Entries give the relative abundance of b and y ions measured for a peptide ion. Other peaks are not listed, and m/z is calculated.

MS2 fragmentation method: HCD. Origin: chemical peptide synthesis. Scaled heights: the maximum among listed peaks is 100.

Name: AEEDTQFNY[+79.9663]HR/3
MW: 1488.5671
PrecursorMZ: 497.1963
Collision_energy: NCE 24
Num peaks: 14
175.1190 2 y1
201.0870 37 b2
312.1779 1 y2
330.1296 2 b3
335.1289 1 y4++
408.6631 8 y5++
472.6924 7 y6++
523.2162 21 y7++
555.2075 3 y3
580.7297 31 y8++
645.2510 100 y9++
669.2504 9 y4
709.7723 18 y10++
816.3188 12 y5

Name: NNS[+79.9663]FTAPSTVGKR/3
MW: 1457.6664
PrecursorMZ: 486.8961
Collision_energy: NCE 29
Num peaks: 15
175.1190 13 y1
229.0931 12 b2
230.1555 6 y4++
303.2139 5 y2
360.2354 45 y3
372.7218 92 y7++
408.2403 34 y8++
458.7642 26 y9++
459.3038 28 y4
532.2984 12 y10++
560.3515 26 y5
647.3835 42 y6
744.4363 100 y7
815.4734 21 y8
916.5211 7 y9

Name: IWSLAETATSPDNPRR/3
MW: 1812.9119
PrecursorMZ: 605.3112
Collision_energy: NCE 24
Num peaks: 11
300.1707 16 b2
387.2027 3 b3
471.7412 1 y8++
507.2598 2 y9++
542.3157 2 y4
557.7836 5 y10++
622.3049 9 y11++
657.8235 17 y12++
714.3655 10 y13++
757.8815 100 y14++
850.9212 15 y15++

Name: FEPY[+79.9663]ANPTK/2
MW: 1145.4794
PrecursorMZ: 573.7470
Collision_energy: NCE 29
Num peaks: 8
147.1128 3 y1
277.1183 13 b2
345.2133 4 y3
435.6915 100 y7++
459.2562 2 y4
530.2933 2 y5
773.3229 3 y6
870.3757 50 y7

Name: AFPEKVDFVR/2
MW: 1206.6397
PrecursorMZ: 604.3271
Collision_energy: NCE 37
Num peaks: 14
175.1190 35 y1
219.1128 12 b2
274.1874 5 y2
316.1656 2 b3
382.2267 18 y6++
421.2558 55 y3
446.7480 6 y7++
495.2744 68 y8++
536.2827 43 y4
568.8086 8 y9++
635.3511 74 y5
763.4461 97 y6
892.4887 59 y7
989.5414 100 y8